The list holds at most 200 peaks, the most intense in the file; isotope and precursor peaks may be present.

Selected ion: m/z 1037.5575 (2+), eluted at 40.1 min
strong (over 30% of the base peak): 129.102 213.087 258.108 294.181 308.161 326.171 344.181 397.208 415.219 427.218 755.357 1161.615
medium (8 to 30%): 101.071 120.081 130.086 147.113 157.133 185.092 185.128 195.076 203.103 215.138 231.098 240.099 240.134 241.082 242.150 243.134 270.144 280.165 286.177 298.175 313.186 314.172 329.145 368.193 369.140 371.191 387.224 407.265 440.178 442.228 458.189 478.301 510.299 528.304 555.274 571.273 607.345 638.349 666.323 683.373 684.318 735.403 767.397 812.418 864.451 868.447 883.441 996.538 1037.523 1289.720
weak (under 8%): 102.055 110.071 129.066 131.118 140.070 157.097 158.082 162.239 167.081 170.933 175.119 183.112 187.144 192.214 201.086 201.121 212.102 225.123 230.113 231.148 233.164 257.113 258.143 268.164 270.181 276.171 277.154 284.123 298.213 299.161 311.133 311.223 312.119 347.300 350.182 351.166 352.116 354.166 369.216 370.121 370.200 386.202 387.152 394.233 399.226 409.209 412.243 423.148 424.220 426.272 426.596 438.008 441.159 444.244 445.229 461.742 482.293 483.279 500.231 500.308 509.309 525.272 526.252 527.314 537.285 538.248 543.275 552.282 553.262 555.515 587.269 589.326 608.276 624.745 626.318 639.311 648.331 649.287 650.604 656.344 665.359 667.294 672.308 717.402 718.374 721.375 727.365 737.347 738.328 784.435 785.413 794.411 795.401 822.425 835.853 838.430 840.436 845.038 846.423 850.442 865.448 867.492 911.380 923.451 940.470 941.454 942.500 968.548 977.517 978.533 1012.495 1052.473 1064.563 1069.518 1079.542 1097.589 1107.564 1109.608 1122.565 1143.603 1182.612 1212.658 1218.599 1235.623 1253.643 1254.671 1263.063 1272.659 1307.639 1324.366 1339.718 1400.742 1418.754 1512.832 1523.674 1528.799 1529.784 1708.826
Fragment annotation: y1 +K = 147.113, y2 +F = 294.181, y3 +L = 407.265, y4 +A = 478.301, y5 +E = 607.345, y6 +Q = 735.403, y7 +E = 864.451, y9 +SI = 1064.563, y10 +P = 1161.615, y11 +K = 1289.720, y12 +E = 1418.754, b2 +ET = 231.098, b3 +L = 344.181, b4 +A = 415.219, b5 +L = 528.304, b10 = 1097.589, b12 +IE = 1339.718, y1-H2O = 129.102, y1-NH3 = 130.086, y2-H2O = 276.171, y2-NH3 = 277.154, y6-NH3 = 718.374, y10-H2O = 1143.603, y12-H2O = 1400.742, y13-H2O = 1528.799, y13-NH3 = 1529.784, b2-H2O = 213.087, b3-H2O = 326.171, b4-H2O = 397.208, b6-H2O = 638.349, b7-H2O = 767.397, a1 = 102.055, a2 = 203.103, a4 = 387.224, a5 = 500.308, internal PS-CO = 157.097, internal LA-CO = 157.133, internal PS-H2O = 167.081, internal PS = 185.092, internal LA = 185.128, internal TL-CO = 187.144, internal EA = 201.086, internal TL = 215.138, internal IE-H2O = 225.123, internal QE-CO = 230.113, internal QE-H2O = 240.099, internal EK-H2O = 240.134, internal LQ = 242.150, internal IE = 243.134, internal QE = 258.108, internal EK = 258.143, internal TLA-H2O = 268.164, internal PSI-H2O = 280.165, internal TLA = 286.177, internal PSI = 298.175, internal LAL = 298.213, internal QEA-H2O = 311.133, internal ALQ = 313.186, internal EAL = 314.172, internal QEA = 329.145, internal QEK-H2O = 368.193, internal EQE-H2O = 369.140, internal LQE = 371.191, internal QEK = 386.202, internal EQE = 387.152, internal LALQ = 426.272, internal PSIE = 427.218, internal ALQE = 442.228, internal EQEA = 458.189, internal PSIEQ = 555.274, internal PSIEQE = 684.318, immonium Q = 101.071, immonium F = 120.081, y7+i = 865.448
Potential peptides:
1. ETLALQEKPSIEQEALFK (0.99)
Intensity explained: 66% | Order taken from the database: E1-T2

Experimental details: Recorded for this sample: run type: standard. The technique used to fragment the peptides was HCD. Source: synthetic peptides.